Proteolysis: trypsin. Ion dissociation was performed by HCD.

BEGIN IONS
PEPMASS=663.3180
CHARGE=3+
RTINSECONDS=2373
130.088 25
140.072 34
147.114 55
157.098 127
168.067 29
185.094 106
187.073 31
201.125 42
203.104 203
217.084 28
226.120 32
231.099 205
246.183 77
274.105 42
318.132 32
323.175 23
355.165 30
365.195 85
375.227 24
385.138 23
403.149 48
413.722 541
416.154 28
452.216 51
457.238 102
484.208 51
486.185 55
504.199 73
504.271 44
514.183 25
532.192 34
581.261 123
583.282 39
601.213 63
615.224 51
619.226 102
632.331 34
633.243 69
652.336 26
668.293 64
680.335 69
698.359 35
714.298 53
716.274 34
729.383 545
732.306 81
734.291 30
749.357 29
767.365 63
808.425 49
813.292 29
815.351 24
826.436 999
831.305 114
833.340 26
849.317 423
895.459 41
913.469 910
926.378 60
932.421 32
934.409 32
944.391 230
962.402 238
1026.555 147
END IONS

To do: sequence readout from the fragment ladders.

The precursor, m/z 663.3180 with charge state 3+, has neutral mass 1986.932 Da.

y ladder as read from the C-terminus, with water plus a proton (19.018) as the base:
y1 147.114: +128.096 = K
y2 246.183: +99.069 = V
y3 375.227: +129.044 = E
y4 504.271: +129.044 = E
y5 632.331: +128.060 = Q
y6 729.383: +97.052 = P
y7 826.436: +97.053 = P
y8 913.469: +87.033 = S
y9 1026.555: +113.086 = L/I
Difference between MH+ and the last y ion: 961.38 = an unassigned stretch

The b ladder begins at 1.007 (a proton) and is read from the N-terminus:
b2 231.099: +230.092 = a mass that would fit E + T, or M + V
b3 318.132: +87.033 = S
b? 504.199: +186.067 = a mass that would fit W, or A + D, or E + G
b? 633.243: +129.044 = E
b? 734.291: +101.048 = T
b? 849.317: +115.026 = D
b? 962.402: +113.085 = L/I

Putting the steps together: (230.092 Da)S(186.067 Da)ETDLLSPPQEEVK. This is not a full sequence. L stands for leucine or isoleucine, which have the same mass.

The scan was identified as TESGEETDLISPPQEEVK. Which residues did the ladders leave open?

TE accounts for the 230.092 gap (calc. 230.090).
GE accounts for the 186.067 gap (calc. 186.064).
Its calculated mass is 1986.927 Da, and the precursor gives 1986.932.

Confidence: secure, 99%
Annotation: 147.11 y1; 246.18 y2; 375.23 y3; 504.27 y4; 632.33 y5; 729.38 y6; 365.20 y6^2; 826.44 y7; 413.72 y7^2; 913.47 y8; 457.24 y8^2; 1026.56 y9; 231.10 b2; 318.13 b3; 504.20 b5; 633.24 b6; 734.29 b7; 849.32 b8; 962.40 b9; 130.09 y1-NH3; 808.43 y7-H2O; 895.46 y8-H2O; 486.19 b5-H2O; 615.22 b6-H2O; 716.27 b7-H2O; 831.31 b8-H2O; 944.39 b9-H2O; 203.10 a2; 934.41 a9; 157.10 int(SP-CO); 185.09 int(SP); 187.07 int(GE); 201.13 int(IS); 217.08 int(ES); 226.12 int(PQ); 274.11 int(ESG); 323.18 int(PPQ); 355.17 int(PQE); 403.15 int(ESGE); 452.22 int(PPQE); 484.21 int(PQEE); 581.26 int(PPQEE); 680.34 int(PPQEEV)